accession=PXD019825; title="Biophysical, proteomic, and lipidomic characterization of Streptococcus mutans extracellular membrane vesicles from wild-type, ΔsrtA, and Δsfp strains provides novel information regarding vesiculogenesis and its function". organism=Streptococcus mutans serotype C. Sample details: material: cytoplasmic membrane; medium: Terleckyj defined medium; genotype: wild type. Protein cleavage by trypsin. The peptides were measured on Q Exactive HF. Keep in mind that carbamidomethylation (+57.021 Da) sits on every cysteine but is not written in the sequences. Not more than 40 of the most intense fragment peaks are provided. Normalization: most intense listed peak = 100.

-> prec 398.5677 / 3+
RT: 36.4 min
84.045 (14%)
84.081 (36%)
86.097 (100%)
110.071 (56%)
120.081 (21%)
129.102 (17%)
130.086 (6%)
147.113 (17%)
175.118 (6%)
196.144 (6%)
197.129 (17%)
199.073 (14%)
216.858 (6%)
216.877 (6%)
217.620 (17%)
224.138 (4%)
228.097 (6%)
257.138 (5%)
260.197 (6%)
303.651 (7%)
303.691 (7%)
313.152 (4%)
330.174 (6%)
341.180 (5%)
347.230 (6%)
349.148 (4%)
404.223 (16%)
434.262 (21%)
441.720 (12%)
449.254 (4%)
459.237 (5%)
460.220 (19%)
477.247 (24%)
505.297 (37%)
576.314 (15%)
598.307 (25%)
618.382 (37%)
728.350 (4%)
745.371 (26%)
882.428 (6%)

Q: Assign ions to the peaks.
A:
  86.10 Imm-L/I
  505.30 y5
  618.38 y6
  84.08 Imm-K-NH3
  477.25 b4
  434.26 y4
  120.08 Imm-F
  460.22 b4-NH3
  129.10 y1-H2O
  147.11 y1
  576.31 b5
  130.09 y1-NH3
  330.17 b3
  347.23 y3
  260.20 y2
  459.24 b4-H2O
  313.15 b3-NH3
  349.15 internal SNF
  449.25 a4

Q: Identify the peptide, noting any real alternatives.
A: KSNFVLASSLK
Confidence in the match: very high, 99%

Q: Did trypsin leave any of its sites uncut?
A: Yes: after K1 (1 in all).